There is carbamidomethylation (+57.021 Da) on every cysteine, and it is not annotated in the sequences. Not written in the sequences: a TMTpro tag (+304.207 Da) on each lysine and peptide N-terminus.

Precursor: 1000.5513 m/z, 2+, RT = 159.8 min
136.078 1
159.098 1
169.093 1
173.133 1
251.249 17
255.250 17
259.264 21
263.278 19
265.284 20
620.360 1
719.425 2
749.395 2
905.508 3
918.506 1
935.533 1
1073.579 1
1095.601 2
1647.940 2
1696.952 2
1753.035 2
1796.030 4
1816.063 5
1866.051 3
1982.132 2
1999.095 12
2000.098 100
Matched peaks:
| m/z | ion |
|---|---|
| 1095.60 | y7 |
| 620.36 | b3 +IDS |
| 719.43 | b4 +V |
| 905.51 | b5 +W |
| 1696.95 | b9 |
| 1796.03 | b10 +V |
| 2000.10 | p |
Call: IDSVWPFDKVAD
Reliability: 90%
PTMs: only the fixed ones
Chemical formula: C81[13C]14H144N16[15N]4O26
Calculated mass: 1999.0912 Da
Share of listed intensity explained: 47%
Bonds covered: 5 of 11
Precursor neutral mass: 1999.088 Da
Termini: one end was not made by the enzyme
Order not fixed by the main ion series: I1-S3, P6-K9, A11-D12

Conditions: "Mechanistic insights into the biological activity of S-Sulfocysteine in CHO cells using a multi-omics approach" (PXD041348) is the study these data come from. Origin (species): Cricetulus griseus. Sample conditions: run type: fraction series; strain: CHO-K1 GS; material: cells; extract: tryptic peptides, high pH reversed-phase fraction; fraction: fraction 3. Digestion: trypsin. The instrument in this experiment was timsTOF Pro.